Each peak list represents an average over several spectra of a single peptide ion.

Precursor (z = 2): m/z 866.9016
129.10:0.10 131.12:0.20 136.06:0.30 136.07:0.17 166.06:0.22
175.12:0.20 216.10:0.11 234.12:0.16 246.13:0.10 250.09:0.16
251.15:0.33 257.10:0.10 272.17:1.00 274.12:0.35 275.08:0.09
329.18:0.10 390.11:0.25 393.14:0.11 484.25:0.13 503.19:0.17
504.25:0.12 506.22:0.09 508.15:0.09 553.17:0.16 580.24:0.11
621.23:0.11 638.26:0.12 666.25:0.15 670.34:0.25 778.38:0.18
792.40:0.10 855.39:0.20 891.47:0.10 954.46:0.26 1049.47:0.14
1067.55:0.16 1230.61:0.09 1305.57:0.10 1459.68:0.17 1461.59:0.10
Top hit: IC(cam)NDYIVNEQHAVSA [probable]
Formula: C73H113N21O26S | Intensity explained: 39% | Backbone bonds with an ion: 6 of 14 | Species: Escherichia coli | Order not fixed by the main ion series: I1-C2, N3-D4, N8-Q10, H11-A15
Matched peaks: 484.25 [y(5)]; 855.39 [y(8)]; 954.46 [y(9)]; 1067.55 [y(10)]; 1230.61 [y(11)]; 1459.68 [y(13)]; 274.12 [b(2)]; 503.19 [b(4)]; 666.25 [b(5)]; 329.18 [y(4)-H2O]; 246.13 [a(2)]; 638.26 [a(5)]; 390.11 [internal C(cam)ND]; 393.14 [internal NDY]; 506.22 [internal NDYI]; 553.17 [internal C(cam)NDY]; 136.07 [immonium Y]

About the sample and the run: The material is from Escherichia coli. The peptide ions were fragmented by HCD.